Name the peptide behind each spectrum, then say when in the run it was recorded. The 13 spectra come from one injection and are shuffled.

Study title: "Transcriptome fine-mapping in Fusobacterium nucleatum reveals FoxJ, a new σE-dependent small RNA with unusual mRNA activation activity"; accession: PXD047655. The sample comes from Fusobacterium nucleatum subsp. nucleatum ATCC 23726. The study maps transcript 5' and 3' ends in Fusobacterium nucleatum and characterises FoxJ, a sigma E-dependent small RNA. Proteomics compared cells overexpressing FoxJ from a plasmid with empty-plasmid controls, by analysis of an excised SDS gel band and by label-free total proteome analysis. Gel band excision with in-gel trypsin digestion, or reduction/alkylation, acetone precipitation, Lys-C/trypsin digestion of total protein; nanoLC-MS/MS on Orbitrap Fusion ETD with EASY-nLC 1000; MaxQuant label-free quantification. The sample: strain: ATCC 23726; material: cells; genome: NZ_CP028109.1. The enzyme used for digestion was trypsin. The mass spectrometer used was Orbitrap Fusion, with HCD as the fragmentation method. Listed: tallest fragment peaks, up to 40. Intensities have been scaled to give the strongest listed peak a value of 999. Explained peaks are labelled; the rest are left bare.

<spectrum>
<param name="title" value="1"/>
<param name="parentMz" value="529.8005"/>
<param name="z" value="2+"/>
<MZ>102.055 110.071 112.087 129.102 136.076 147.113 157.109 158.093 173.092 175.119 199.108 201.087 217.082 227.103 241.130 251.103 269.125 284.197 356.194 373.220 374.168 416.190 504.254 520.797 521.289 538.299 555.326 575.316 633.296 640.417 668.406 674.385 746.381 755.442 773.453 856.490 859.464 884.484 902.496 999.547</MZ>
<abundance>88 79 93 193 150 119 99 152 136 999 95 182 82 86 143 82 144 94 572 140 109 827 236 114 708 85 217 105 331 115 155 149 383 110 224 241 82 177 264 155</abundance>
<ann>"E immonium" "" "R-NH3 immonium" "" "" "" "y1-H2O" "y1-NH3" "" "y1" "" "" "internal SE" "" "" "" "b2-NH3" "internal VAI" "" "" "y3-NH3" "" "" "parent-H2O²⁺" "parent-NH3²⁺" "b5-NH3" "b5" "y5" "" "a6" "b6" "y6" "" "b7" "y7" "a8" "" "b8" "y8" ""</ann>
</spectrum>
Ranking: {"REVVAISER": "near certain"}
RT (min): 42.6

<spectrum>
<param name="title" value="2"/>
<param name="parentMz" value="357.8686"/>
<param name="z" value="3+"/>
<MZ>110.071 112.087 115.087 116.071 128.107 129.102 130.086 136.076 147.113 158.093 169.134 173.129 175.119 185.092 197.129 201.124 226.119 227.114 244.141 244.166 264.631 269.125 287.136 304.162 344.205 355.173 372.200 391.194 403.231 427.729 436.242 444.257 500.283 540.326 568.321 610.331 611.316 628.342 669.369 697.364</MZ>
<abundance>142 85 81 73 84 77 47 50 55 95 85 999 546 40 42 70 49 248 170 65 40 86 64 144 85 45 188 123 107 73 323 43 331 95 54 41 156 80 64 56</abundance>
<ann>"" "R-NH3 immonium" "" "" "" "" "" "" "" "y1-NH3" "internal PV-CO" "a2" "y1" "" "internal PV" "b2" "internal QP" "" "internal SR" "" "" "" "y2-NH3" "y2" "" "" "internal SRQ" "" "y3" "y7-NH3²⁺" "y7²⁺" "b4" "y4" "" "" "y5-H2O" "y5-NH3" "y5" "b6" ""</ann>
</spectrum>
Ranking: {"SLSRQPVER": "near certain"}
RT (min): 29.6

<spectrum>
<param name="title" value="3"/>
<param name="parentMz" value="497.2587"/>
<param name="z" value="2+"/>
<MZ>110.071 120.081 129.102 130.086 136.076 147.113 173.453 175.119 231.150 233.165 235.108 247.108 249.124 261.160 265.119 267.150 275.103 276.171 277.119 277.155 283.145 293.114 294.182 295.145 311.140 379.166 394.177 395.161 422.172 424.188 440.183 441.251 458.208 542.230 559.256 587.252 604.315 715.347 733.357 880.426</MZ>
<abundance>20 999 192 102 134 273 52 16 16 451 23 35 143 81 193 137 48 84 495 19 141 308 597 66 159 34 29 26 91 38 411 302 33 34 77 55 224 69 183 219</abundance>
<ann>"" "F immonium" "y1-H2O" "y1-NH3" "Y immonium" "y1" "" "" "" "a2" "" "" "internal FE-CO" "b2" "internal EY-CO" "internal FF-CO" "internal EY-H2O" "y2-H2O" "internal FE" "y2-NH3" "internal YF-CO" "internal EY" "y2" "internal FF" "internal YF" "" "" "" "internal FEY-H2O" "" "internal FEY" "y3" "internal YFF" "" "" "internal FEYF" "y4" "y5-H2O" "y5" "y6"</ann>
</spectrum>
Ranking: {"IFEYFFK": "near certain"}
RT (min): 100.9

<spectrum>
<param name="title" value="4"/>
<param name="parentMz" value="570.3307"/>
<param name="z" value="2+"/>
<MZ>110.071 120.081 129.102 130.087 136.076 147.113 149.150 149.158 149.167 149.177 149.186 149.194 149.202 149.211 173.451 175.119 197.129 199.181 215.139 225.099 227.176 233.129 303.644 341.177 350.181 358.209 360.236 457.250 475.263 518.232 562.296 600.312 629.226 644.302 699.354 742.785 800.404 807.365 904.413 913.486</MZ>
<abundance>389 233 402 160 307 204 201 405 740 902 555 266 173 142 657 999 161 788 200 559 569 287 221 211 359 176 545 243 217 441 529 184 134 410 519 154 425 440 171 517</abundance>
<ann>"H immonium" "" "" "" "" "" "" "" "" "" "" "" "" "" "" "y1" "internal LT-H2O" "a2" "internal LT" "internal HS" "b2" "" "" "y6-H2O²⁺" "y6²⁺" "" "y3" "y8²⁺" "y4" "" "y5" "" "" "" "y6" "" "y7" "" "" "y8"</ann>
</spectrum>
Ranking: {"LILTHSDGKR": "near certain"}
RT (min): 35.3

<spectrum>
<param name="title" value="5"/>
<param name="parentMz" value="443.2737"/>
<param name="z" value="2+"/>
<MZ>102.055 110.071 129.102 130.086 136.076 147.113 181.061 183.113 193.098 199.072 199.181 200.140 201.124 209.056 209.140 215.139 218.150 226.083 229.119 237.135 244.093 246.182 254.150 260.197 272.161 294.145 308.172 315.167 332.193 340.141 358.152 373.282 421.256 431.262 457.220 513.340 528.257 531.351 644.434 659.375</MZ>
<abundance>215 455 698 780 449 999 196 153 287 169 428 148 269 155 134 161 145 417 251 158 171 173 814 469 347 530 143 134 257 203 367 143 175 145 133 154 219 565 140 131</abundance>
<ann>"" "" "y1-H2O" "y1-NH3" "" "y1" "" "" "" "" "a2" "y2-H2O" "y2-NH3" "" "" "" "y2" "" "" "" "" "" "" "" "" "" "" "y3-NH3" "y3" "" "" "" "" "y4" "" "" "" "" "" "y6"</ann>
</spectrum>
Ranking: {"ILDIVNAK": "near certain"}
RT (min): 66.4

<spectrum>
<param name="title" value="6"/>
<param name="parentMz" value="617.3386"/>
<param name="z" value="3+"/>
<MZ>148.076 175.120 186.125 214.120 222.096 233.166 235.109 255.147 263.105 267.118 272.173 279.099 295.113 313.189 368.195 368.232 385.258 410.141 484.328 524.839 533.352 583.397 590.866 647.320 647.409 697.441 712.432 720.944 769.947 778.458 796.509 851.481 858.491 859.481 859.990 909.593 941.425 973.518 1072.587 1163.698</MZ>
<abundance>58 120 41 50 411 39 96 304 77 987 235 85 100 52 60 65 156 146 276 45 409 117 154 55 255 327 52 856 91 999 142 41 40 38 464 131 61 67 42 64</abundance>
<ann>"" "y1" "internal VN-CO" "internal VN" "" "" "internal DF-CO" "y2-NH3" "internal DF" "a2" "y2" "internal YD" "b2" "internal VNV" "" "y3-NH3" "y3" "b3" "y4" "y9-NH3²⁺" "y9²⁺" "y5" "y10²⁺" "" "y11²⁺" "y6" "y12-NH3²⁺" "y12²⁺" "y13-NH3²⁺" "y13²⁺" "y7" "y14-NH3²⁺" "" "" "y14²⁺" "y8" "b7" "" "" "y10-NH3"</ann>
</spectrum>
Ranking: {"MYDFLDRLVNVVLPR": "near certain"}
RT (min): 131.8

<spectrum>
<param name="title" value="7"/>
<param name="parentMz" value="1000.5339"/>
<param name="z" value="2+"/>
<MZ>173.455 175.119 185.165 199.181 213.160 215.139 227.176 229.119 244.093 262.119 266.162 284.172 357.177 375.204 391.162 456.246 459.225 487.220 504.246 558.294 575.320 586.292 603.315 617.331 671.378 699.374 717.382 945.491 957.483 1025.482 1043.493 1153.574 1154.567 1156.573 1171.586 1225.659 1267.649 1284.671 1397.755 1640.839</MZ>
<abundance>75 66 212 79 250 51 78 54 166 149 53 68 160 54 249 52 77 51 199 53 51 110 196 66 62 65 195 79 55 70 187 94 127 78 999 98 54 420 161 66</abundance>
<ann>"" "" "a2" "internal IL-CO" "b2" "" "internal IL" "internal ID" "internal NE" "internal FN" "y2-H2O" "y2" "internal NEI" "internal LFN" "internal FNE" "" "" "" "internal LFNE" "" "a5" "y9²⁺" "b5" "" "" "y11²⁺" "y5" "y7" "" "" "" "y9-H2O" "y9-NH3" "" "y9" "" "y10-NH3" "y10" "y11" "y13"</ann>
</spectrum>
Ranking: {"VLFNEILPEIDRNYHK": "near certain"}
RT (min): 99.4

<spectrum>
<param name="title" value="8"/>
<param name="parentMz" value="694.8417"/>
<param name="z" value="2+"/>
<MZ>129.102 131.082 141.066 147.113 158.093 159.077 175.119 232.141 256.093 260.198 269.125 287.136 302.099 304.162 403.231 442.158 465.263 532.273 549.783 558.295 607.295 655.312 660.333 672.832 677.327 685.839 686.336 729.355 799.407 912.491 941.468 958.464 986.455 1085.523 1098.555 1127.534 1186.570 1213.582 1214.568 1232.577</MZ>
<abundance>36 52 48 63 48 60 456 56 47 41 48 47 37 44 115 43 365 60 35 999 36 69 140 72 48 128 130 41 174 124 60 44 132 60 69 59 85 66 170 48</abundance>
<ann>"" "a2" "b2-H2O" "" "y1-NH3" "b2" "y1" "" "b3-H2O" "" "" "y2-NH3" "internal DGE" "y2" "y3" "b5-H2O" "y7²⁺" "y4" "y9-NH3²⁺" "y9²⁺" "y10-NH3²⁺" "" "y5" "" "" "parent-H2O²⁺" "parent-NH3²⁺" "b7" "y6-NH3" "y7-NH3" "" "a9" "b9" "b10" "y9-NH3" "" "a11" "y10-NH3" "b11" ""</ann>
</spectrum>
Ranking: {"GTDGEIRQEVER": "near certain"}
RT (min): 43.7

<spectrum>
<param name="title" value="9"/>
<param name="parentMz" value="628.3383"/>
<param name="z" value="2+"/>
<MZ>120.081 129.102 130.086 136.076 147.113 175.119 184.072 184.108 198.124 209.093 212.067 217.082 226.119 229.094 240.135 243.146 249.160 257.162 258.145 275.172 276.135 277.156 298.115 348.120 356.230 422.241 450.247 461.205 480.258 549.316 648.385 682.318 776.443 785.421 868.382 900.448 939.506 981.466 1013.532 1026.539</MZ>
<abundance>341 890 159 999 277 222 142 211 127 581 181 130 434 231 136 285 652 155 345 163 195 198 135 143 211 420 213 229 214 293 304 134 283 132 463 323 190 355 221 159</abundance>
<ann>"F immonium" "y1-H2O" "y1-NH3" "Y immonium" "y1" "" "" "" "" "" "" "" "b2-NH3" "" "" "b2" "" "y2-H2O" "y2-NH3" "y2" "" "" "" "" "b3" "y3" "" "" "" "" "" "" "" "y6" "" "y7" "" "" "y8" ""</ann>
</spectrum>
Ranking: {"NKIDYSIFQK": "near certain"}
Apparently also in the isolation window: IYIGESDTGFR (2+, m/z 629.31): 175.119 y1, 277.156 b2, 480.258 y4, 682.318 y6, 868.382 y8, 981.466 y9
RT (min): 69.7

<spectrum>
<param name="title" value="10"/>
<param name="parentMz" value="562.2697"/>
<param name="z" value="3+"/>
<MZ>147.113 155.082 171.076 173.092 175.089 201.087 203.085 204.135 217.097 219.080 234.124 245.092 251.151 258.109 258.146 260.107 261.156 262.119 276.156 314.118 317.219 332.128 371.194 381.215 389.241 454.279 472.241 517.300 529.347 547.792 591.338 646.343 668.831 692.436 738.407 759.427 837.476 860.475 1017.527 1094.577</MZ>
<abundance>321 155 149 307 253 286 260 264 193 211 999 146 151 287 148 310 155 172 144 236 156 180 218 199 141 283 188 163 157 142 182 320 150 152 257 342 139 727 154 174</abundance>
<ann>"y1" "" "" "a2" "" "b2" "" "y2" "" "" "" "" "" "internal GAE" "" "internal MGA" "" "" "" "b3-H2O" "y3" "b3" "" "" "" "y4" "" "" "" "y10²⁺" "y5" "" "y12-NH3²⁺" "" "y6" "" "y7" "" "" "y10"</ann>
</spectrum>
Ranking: {"EAMQMGAEVFHHLGK": "near certain"}
Apparently also in the isolation window: NFTLEQIEK (2+, m/z 561.30): 262.119 b2, 276.156 y2, 389.241 y3, 517.300 y4, 646.343 y5, 759.427 y6, 860.475 y7
RT (min): 77.0

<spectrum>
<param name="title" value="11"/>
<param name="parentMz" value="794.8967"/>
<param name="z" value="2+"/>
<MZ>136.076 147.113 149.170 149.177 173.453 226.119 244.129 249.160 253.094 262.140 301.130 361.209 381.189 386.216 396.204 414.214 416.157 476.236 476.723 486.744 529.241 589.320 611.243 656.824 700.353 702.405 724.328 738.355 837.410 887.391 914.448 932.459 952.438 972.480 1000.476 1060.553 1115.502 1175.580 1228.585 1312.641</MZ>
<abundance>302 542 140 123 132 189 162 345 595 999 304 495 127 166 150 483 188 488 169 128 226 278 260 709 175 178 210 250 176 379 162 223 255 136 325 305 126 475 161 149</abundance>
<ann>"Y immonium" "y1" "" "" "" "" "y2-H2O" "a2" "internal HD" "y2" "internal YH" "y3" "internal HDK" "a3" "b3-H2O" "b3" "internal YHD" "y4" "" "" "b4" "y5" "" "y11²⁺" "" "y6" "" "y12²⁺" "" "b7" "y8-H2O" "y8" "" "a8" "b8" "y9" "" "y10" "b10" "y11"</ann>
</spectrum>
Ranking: {"IYHDKDDIIDVDK": "near certain"}
RT (min): 55.0

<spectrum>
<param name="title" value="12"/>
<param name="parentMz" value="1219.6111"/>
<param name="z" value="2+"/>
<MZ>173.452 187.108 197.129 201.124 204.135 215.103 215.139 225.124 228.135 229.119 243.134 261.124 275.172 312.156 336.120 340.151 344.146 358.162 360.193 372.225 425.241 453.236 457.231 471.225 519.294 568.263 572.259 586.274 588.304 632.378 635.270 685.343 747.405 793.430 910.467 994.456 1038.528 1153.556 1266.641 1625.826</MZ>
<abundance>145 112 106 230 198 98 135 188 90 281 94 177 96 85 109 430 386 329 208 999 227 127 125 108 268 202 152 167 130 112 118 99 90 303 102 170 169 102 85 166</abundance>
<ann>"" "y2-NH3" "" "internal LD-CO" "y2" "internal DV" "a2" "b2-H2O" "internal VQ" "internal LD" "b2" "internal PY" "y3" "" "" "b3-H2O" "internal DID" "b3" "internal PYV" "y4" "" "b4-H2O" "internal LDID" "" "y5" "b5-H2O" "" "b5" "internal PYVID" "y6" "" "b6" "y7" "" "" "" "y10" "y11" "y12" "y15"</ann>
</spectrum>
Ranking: {"ELDIDVQPYVIDGAYDLFPAGK": "near certain"}
RT (min): 125.0

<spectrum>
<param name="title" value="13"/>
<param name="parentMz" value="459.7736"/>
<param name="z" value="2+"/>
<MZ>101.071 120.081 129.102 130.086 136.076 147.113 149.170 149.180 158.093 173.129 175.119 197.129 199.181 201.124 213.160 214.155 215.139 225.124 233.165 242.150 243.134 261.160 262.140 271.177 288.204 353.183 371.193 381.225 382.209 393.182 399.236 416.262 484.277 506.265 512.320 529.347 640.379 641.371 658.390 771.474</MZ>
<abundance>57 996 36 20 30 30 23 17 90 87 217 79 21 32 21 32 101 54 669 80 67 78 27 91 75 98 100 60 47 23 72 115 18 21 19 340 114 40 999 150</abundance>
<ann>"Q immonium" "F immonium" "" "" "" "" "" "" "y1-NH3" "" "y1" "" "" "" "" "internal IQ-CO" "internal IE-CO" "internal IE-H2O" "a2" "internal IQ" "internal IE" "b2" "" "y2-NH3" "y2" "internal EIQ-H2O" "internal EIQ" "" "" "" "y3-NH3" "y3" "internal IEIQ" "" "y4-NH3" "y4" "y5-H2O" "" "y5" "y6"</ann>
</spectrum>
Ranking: {"FIEIQIR": "near certain"}
RT (min): 81.9